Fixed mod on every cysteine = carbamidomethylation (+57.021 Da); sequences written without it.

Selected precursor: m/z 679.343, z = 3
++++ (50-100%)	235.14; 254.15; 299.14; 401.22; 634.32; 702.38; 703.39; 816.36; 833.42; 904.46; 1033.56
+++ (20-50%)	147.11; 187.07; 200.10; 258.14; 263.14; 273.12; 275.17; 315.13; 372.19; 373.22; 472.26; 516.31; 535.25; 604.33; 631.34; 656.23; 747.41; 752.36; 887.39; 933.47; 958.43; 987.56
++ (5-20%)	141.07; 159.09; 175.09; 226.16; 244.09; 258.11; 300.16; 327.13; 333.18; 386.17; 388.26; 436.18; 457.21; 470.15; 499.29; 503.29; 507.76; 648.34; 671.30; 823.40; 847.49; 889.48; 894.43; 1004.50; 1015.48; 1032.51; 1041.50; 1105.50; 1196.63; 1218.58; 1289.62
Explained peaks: y1 +K 147.11; y2 +Q 275.17; y3 +L 388.26; y4 +Q 516.31; y5 +D 631.34; y6 +A 702.38; y7 +M 833.42; y8 +A 904.46; y9 +Q 1032.51; y11 +N[Deamidated]A 1218.58; y12 +A 1289.62; b2 +VY 263.14; b5 +SGQ 535.25; b6 +V 634.32; b7 +I 747.41; b9 +AN[Deamidated] 933.47; b10 +A 1004.50; y2-17 258.14; y4-17 499.29; y9-17 1015.48; y9-18^2+ 507.76; a2 235.14; internal AN[Deamidated] 187.07; internal AQ 200.10; internal DQ 244.09; internal AN[Deamidated]A 258.11; internal SGQ 273.12; internal IAN[Deamidated] 300.16; internal N[Deamidated]AQ 315.13; internal SGQV 372.19; internal AN[Deamidated]AQ 386.17; internal YSGQ 436.18
Leading candidate: VYSGQVIAN[Deamidated]AQAMADQLQK (confident)
Modified residues: deamidation on N9
Formula: C87H142N24O30S
Theoretical neutral mass: 2035.0044 Da
Intensity explained: 51%
Protein match: Serine hydroxymethyltransferase (glyA, P77962)
Location: 286-304
Stretches of unproven order: V1-Y2, S3-Q5

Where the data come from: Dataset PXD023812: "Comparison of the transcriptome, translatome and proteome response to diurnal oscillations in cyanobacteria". The sample is from Synechocystis sp. PCC 6803 substr. GT-I. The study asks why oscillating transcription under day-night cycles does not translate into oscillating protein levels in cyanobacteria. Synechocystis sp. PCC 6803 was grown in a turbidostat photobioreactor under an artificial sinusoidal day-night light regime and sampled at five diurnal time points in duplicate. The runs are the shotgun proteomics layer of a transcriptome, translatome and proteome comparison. Sample details: strain: PCC 6803 substrain GT-I; material: cells; medium: BG-11; setting: turbidostat photobioreactor, artificial day-night light regime, 7% CO2. Digestion enzyme: trypsin. Which instrument and fragmentation? Q Exactive HF and HCD.